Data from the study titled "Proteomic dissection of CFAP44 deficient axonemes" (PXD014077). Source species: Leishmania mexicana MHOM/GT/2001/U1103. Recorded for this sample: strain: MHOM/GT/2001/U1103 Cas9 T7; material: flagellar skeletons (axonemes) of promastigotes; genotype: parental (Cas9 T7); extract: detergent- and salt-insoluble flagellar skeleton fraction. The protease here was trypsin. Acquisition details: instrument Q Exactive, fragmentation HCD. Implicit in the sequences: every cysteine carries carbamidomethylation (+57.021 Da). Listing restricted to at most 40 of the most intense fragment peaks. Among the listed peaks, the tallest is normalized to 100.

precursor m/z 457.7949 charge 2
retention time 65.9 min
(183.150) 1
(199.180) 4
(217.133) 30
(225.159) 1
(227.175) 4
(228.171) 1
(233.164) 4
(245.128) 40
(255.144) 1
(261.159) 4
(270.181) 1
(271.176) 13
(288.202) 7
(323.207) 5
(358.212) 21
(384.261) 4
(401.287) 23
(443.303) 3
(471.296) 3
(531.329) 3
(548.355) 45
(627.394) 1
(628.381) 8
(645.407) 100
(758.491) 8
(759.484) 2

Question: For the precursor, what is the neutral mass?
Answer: That works out to 913.575 Da: (m/z − 1.00728) × 2.

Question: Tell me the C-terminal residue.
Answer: Arginine [R].

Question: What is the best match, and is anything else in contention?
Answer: GVIPFIIR [almost certain]

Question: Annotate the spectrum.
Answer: 199.180 int II-CO, 217.133 int PF-CO, 227.175 int II, 233.164 int FI-CO, 245.128 int PF, 261.159 int FI, 270.181 b_3, 271.176 y_2-NH3, 288.202 y_2, 323.207 y_5 2+, 358.212 int IPF, 384.261 y_3-NH3, 401.287 y_3, 471.296 int IPFI, 531.329 y_4-NH3, 548.355 y_4, 628.381 y_5-NH3, 645.407 y_5, 758.491 y_6

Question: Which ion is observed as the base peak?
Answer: Ion y_5 is the peak at m/z 645.407: the last 5 residues (PFIIR), charge 1+.

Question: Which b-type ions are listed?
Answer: b3.